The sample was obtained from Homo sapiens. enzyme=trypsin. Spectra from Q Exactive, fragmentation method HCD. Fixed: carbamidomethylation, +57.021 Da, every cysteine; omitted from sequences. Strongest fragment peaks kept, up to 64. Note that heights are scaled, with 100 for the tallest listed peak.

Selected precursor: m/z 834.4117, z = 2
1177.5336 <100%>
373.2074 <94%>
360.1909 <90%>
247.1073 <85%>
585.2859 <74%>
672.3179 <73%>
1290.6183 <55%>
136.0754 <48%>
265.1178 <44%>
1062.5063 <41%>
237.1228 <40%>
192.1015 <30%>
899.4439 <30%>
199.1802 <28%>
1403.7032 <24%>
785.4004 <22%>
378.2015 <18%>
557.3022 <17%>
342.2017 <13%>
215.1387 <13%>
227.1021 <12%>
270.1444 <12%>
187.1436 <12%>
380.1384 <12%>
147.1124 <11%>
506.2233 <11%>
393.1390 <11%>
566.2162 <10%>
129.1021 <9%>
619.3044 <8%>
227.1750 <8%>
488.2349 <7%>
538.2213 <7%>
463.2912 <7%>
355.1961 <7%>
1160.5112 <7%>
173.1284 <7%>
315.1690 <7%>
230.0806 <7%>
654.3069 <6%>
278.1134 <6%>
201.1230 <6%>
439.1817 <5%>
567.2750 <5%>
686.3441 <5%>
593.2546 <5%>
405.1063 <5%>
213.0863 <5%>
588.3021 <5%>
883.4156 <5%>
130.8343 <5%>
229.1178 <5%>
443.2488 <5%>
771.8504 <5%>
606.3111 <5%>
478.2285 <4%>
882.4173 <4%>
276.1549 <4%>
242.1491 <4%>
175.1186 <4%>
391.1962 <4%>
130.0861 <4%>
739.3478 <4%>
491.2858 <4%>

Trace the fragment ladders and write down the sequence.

The neutral mass calculated from the precursor m/z 834.4117 and charge 2+ is 1666.809 Da.

y-ion ladder, read starting at the C-terminus, from H2O plus a proton (19.018):
y1 147.1124: +128.0946 = K
y2 276.1549: +129.0425 = E
y3 373.2074: +97.0525 = P
y4 488.2349: +115.0275 = D
y5 585.2859: +97.0510 = P
y6 672.3179: +87.0320 = S
y7 785.4004: +113.0825 = L/I
y8 899.4439: +114.0435 = N
y9 1062.5063: +163.0624 = Y
y10 1177.5336: +115.0273 = D
y11 1290.6183: +113.0847 = L/I
y12 1403.7032: +113.0849 = L/I
Last y -> MH+ (whole peptide): 264.11 = possibly T + Y (order not shown)

b-ion ladder, read starting at the N-terminus, from a single proton (1.007):
b2 265.1178: +264.1105 = possibly T + Y (order not shown)
b3 378.2015: +113.0837 = L/I
b4 491.2858: +113.0843 = L/I
b5 606.3111: +115.0253 = D
b7 883.4156: +277.1045 = possibly N + Y (order not shown)

From these steps alone: {264.1105}LLDYNLSPDPEK. L is written for L/I.

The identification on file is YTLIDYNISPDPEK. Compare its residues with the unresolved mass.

264.1105 = YT (calculated 264.111)
Calculated mass 1666.809 Da; observed 1666.809 Da.

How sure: very strong, 99%
Interpreted peaks: 129.1021: y(1)-H2O | 130.0861: y(1)-NH3 | 136.0754: immonium Y | 147.1124: y(1) | 173.1284: int(IS-CO) | 187.1436: int(TL-CO) | 199.1802: int(LI-CO) | 201.1230: int(IS) | 213.0863: int(PD) | 215.1387: int(TL) | 227.1021: int(PE) | 227.1750: int(LI) | 229.1178: int(ID) | 237.1228: a(2) | 247.1073: b(2)-H2O | 265.1178: b(2) | 276.1549: y(2) | 278.1134: int(YN) | 342.2017: int(LID) | 355.1961: y(3)-H2O | 360.1909: b(3)-H2O | 373.2074: y(3) | 378.2015: b(3) | 391.1962: int(YNI) | 393.1390: int(DYN) | 439.1817: int(PDPE) | 443.2488: int(TLID) | 463.2912: a(4) | 478.2285: int(YNIS) | 488.2349: y(4) | 491.2858: b(4) | 506.2233: int(IDYN) | 567.2750: y(5)-H2O | 585.2859: y(5) | 588.3021: b(5)-H2O | 606.3111: b(5) | 654.3069: y(6)-H2O | 672.3179: y(6) | 785.4004: y(7) | 882.4173: y(8)-NH3 | 883.4156: b(7) | 899.4439: y(8) | 1062.5063: y(9) | 1160.5112: y(10)-NH3 | 1177.5336: y(10) | 1290.6183: y(11) | 1403.7032: y(12)